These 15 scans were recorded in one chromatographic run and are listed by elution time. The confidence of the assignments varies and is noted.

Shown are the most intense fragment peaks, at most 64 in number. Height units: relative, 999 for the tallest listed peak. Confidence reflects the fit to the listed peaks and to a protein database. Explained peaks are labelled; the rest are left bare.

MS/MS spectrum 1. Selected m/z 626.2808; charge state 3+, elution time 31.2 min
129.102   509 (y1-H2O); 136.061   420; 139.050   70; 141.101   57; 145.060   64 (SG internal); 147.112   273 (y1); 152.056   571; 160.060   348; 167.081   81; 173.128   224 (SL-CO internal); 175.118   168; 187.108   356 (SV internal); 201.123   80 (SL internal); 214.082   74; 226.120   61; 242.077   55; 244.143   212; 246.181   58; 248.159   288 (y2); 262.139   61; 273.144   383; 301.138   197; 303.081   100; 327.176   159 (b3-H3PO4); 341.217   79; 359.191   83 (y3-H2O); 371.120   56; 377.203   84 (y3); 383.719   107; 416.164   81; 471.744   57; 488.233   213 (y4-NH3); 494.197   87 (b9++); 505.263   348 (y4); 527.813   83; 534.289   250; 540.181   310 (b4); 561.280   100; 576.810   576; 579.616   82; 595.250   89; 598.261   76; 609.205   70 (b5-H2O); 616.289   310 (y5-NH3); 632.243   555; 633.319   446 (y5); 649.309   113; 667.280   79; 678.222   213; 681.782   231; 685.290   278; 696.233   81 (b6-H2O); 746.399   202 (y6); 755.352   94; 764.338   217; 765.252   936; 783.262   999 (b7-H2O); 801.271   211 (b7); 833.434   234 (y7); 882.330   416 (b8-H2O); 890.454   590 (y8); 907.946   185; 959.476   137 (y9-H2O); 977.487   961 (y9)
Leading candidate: RS[Phospho]TDSSSVSGSLQQETK
Conf.: low, 55%
Competing matches: RST[Phospho]DSSSVSGSLQQETK [low, 40%]

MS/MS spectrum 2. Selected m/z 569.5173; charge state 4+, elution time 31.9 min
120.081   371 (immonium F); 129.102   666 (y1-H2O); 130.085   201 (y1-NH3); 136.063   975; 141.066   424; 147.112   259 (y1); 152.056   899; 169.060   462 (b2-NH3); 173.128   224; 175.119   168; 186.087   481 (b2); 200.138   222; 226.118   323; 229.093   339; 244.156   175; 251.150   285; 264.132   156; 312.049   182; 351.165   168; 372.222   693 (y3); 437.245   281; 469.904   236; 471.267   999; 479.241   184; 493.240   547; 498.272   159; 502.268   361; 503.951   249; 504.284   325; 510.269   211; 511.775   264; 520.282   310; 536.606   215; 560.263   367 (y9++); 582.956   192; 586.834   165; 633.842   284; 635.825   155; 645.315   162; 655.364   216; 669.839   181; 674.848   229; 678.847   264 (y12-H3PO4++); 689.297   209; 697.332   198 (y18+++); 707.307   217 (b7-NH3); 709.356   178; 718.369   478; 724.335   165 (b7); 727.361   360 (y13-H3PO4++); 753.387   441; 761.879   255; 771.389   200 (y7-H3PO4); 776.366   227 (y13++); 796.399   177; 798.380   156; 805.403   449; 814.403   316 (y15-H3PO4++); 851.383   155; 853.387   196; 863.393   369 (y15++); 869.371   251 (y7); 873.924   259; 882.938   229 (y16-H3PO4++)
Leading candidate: ANNIHSSPSFTHLDKSS[Phospho]PQK
Conf.: medium, 70%
Competing matches: ANNIHSSPSFTHLDKS[Phospho]SPQK [very low, 20%]

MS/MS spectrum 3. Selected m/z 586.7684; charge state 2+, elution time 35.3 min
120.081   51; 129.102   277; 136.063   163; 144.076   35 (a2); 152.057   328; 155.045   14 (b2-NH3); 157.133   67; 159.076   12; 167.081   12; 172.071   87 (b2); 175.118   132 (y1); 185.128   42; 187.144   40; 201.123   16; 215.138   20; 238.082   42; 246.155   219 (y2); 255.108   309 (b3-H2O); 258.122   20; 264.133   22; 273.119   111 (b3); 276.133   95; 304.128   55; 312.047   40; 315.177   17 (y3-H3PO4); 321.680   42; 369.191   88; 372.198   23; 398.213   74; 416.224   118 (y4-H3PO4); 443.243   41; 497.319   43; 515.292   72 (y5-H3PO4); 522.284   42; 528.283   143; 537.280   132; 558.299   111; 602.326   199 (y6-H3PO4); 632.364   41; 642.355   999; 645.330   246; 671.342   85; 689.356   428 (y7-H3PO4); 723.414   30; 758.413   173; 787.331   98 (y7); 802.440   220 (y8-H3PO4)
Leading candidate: NGTLSSVTS[Phospho]AR
Conf.: fairly high, 90%
Competing matches: NGTLSSVT[Phospho]SAR [very low, 5%]
Modified residues: phosphorylation on S9 | Precursor mass error: -1.0 ppm | Cleavages seen: 5 of 10 | Residues the ladder does not order: N1-G2, S5-S9

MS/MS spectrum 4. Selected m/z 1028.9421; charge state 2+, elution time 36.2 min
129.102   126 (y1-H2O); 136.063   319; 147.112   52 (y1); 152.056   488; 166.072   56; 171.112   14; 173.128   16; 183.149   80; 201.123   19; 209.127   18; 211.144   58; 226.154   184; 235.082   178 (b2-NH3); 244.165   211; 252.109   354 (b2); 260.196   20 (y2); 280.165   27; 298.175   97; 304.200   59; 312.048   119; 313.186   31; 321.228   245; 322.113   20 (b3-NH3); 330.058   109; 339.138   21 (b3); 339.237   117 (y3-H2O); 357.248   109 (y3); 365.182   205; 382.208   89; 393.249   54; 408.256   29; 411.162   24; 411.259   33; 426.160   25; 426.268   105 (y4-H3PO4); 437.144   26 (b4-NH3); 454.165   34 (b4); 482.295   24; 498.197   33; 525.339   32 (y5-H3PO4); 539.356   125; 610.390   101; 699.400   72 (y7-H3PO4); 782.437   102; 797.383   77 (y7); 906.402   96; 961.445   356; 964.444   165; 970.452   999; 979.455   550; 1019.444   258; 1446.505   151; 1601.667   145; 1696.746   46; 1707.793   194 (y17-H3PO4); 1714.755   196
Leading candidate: NHSDSSTSESEVSSVS[Phospho]PLK
Conf.: fairly high, 95%
Modified residues: phosphorylation on S16 | Precursor mass error: +3.0 ppm | Cleavages seen: 7 of 18 | Residues the ladder does not order: N1-H2, S5-V12, S13-S16

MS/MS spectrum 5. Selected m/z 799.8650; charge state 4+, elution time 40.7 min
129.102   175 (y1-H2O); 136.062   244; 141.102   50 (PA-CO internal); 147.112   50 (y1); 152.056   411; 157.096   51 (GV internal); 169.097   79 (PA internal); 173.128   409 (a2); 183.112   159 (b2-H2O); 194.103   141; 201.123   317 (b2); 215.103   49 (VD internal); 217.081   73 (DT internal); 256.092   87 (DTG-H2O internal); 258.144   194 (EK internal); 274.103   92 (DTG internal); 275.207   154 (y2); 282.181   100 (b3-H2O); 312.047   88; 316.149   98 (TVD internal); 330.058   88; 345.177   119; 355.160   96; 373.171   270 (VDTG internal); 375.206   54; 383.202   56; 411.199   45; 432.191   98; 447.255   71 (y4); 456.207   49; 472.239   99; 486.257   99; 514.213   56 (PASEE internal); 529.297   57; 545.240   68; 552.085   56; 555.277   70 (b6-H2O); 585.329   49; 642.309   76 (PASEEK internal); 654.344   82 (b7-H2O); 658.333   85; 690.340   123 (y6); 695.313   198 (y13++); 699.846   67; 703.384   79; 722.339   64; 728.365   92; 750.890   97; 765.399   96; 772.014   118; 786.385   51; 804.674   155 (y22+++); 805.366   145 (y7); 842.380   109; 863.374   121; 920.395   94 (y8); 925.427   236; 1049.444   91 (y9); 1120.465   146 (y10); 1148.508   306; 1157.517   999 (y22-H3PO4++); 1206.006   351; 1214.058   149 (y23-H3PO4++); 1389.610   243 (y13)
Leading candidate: VTVDTGVIPASEEKAET[Phospho]PTAAEDDNEGDKK
Conf.: low, 50%
Competing matches: VTVDTGVIPAS[Phospho]EEKAETPTAAEDDNEGDKK [low, 40%]

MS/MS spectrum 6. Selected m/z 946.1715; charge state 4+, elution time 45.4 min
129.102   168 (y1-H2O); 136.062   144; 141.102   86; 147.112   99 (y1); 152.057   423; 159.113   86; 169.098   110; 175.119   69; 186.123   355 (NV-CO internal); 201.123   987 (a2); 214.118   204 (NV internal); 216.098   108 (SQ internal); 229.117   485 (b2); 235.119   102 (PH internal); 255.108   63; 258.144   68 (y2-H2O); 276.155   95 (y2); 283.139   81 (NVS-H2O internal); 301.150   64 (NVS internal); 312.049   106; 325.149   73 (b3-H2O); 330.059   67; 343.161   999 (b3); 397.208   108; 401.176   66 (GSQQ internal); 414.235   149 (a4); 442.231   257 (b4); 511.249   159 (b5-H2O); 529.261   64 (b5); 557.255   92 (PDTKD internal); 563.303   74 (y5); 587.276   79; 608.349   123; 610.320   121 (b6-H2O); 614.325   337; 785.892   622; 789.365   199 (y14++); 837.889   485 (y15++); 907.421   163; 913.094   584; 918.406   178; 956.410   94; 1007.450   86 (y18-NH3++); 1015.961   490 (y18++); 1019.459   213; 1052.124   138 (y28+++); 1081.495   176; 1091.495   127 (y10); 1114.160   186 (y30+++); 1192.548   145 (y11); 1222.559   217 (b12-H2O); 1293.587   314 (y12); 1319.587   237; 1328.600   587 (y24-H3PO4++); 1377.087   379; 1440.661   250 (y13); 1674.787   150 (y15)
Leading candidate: DINVSVGSQQPDTKDS[Phospho]PVC[Carbamidomethyl]PHFTTNGNENSSIEK
Conf.: medium, 75%
Competing matches: DINVSVGSQQPDT[Phospho]KDSPVC[Carbamidomethyl]PHFTTNGNENSSIEK [very low, 10%]

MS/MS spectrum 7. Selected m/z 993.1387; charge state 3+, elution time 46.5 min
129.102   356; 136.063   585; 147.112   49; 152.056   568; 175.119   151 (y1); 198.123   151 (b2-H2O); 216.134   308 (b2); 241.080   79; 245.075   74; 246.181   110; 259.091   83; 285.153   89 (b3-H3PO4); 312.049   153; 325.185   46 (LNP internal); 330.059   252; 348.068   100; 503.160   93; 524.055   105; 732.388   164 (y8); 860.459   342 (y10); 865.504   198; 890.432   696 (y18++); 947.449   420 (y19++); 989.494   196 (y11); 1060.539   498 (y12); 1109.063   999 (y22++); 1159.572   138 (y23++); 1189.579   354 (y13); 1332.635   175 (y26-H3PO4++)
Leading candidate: SKS[Phospho]YNTPLLNPVQEHEAEGAAAGGTSIR
Conf.: low, 45%
Competing matches: SKSYNT[Phospho]PLLNPVQEHEAEGAAAGGTSIR [very low, 30%]; S[Phospho]KSYNTPLLNPVQEHEAEGAAAGGTSIR [very low, 5%]; anything else [very low, 20%]

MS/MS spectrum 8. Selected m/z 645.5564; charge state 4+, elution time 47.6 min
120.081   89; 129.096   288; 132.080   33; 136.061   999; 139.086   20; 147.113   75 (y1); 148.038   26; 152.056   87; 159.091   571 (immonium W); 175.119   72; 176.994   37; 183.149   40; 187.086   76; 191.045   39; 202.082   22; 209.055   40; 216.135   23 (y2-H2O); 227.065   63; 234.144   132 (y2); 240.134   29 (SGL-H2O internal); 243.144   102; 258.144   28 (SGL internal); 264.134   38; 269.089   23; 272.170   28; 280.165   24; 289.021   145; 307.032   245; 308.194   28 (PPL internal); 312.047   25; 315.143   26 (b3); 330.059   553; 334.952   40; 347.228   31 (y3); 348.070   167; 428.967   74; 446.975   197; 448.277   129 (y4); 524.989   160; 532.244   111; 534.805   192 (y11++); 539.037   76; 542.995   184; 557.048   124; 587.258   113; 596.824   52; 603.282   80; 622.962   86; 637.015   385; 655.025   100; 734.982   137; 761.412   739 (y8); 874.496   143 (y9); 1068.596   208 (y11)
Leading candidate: GAWGNNMNSGLNKS[Phospho]PPLGGAQTISK
Conf.: medium, 65%
Competing matches: GAWGNNMNS[Phospho]GLNKSPPLGGAQTISK [very low, 20%]

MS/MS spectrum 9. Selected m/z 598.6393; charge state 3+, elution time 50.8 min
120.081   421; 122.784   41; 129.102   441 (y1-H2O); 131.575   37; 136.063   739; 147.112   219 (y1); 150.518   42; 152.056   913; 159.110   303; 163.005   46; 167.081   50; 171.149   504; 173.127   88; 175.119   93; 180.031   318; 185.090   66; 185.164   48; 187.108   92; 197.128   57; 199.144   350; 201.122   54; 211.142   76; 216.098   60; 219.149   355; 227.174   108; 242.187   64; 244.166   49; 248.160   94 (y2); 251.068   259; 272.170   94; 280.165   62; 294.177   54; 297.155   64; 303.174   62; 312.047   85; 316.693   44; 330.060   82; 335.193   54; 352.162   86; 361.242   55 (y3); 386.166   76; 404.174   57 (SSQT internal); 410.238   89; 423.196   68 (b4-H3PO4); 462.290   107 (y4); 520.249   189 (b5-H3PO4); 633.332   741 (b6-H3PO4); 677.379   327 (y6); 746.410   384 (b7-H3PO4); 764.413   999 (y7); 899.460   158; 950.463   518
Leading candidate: [Gln->pyro-Glu]-QKNS[Phospho]PLLSVSSQTITK
Conf.: fairly high, 95%
Modified residues: cyclisation to pyroglutamate on the N-terminus and phosphorylation on S4 | Precursor mass error: -0.6 ppm | Cleavages seen: 6 of 15 | Residues the ladder does not order: Q1-V9, S11-Q12

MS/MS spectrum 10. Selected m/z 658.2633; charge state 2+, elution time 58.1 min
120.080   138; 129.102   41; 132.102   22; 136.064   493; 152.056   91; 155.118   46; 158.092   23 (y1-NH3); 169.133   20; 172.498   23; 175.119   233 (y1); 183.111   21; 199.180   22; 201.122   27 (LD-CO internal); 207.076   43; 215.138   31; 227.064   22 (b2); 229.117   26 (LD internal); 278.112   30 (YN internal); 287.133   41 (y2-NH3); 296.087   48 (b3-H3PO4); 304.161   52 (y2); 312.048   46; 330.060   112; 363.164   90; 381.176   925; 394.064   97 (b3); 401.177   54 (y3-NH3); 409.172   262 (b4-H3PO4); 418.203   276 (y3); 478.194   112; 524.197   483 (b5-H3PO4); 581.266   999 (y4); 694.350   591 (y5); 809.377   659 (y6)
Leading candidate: [Gln->pyro-Glu]-QDS[Phospho]LDIYNER
Conf.: high, 99%
Modified residues: cyclisation to pyroglutamate on the N-terminus and phosphorylation on S3 | Precursor mass error: -0.7 ppm | Cleavages seen: 8 of 9 | Residues the ladder does not order: Q1-D2

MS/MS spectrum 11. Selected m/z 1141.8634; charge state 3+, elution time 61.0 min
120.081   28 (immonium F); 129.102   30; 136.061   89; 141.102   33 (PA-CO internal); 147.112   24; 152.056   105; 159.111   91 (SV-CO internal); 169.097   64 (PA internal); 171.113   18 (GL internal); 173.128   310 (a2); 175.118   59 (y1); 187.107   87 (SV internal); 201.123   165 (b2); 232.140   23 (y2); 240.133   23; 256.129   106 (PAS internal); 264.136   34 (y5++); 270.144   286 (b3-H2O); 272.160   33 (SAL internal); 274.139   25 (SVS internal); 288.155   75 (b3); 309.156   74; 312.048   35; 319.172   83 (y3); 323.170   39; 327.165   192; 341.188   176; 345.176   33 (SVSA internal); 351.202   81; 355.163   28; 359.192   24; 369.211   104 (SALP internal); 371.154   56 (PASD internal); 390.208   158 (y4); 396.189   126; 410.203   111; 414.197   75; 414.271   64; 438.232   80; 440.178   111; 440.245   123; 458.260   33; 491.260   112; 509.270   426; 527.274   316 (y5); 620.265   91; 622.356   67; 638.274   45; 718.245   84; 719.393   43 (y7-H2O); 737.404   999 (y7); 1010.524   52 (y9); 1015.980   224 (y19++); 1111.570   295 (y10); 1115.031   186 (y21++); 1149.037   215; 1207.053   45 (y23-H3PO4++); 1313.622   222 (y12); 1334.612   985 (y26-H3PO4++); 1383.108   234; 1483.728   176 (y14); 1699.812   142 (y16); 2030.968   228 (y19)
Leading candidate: SISVSALPASDS[Phospho]PTPSFSEGLSDTC[Carbamidomethyl]IPLHASGR
Conf.: fairly high, 95%
Modified residues: phosphorylation on S12 and carbamidomethylation on C25 | Precursor mass error: -0.5 ppm | Cleavages seen: 15 of 32 | Residues the ladder does not order: S1-I2, V4-S12, P13-T14, P15-F17, S18-E19, G20-L21, S22-D23, C25-I26, P27-L28

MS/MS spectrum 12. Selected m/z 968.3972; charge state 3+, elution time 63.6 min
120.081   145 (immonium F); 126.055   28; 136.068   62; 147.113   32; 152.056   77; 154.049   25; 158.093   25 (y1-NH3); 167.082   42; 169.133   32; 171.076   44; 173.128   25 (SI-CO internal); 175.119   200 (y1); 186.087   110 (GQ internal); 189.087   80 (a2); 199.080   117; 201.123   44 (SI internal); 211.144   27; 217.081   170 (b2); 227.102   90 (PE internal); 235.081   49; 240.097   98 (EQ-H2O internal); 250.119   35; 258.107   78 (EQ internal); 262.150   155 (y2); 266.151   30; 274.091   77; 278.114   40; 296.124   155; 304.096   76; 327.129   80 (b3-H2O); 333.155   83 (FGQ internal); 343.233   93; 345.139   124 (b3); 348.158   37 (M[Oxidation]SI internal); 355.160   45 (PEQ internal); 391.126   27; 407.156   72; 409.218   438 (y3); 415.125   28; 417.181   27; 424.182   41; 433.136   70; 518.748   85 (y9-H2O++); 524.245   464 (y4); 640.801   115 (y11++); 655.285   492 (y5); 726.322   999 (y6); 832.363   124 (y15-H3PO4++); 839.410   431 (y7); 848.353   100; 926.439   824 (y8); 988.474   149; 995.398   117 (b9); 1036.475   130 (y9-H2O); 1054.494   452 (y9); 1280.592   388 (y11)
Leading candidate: SEQSSM[Oxidation]SIEFGQES[Phospho]PEQSLAMDFSR
Conf.: high, 98%
Modified residues: oxidation on M6 and phosphorylation on S14 | Precursor mass error: +0.8 ppm | Cleavages seen: 13 of 24 | Residues the ladder does not order: S1-E2, S4-E9, F10-S14, P15-E16

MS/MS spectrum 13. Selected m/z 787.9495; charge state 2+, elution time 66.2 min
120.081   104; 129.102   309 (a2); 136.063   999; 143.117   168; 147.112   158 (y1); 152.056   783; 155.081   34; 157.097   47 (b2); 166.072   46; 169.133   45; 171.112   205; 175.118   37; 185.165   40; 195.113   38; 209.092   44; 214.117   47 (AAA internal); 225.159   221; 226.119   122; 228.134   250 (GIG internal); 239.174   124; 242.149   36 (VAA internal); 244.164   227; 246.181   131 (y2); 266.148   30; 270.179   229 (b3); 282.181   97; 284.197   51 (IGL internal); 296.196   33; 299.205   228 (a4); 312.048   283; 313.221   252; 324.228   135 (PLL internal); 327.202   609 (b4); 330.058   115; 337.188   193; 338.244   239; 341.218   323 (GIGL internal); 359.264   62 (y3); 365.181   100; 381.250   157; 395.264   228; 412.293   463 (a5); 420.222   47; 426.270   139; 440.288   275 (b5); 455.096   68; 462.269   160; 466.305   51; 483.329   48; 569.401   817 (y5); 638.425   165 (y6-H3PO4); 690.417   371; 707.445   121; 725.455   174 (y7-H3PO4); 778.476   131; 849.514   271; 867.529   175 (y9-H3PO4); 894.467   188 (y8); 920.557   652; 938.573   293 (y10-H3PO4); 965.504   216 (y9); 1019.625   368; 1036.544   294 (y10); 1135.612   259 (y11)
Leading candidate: VGIGLVAAASS[Phospho]PLLVK
Conf.: fairly high, 95%
Modified residues: phosphorylation on S11 | Precursor mass error: +0.0 ppm | Cleavages seen: 11 of 15 | Residues the ladder does not order: V1-G2, A9-S11, P12-L13

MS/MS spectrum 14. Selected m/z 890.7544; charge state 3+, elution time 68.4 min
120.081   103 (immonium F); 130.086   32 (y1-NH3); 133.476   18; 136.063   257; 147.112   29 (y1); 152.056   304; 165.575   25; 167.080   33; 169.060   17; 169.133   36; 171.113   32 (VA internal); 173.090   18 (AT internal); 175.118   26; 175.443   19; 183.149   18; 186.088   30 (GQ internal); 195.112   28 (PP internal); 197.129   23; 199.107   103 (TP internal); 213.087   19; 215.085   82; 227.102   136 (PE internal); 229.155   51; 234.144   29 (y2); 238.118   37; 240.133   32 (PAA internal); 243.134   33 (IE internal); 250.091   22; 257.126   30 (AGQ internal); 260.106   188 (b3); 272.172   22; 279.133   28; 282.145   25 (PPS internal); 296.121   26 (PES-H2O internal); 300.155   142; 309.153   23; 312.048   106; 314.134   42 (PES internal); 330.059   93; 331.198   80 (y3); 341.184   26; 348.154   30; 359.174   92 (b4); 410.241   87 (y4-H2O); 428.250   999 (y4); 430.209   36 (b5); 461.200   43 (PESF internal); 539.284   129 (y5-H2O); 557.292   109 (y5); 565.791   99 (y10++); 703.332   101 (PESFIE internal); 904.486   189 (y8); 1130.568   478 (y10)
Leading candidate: GAMVASFS[Phospho]PAAGQLATPESFIEPPSK
Conf.: low, 50%
Competing matches: GAMVASFSPAAGQLAT[Phospho]PESFIEPPSK [very low, 25%]; GAMVAS[Phospho]FSPAAGQLATPESFIEPPSK [very low, 15%]

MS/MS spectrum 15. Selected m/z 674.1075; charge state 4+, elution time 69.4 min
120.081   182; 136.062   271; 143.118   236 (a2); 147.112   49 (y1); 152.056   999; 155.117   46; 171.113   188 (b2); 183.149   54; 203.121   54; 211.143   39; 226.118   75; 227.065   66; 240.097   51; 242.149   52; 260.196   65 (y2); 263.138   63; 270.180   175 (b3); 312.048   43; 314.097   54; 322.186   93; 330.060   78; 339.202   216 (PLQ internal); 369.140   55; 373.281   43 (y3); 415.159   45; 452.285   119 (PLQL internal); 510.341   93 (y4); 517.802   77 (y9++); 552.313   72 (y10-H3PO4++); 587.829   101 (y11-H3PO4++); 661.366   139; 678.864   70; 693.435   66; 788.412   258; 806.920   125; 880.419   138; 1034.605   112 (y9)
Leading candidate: AVVMPLQLIQEQAAS[Phospho]PNAEIHILK
Conf.: fairly high, 90%
Modified residues: phosphorylation on S15 | Precursor mass error: -0.5 ppm | Cleavages seen: 7 of 23 | Residues the ladder does not order: A1-V2, M4-S15, P16-I20

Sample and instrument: Biological source: Homo sapiens. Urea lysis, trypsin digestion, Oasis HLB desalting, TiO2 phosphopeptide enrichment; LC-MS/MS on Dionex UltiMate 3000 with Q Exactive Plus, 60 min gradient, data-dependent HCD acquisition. Conditions of this sample: material: cancer cell line. Digestion was done with trypsin. Instrument for these spectra: Q Exactive Plus.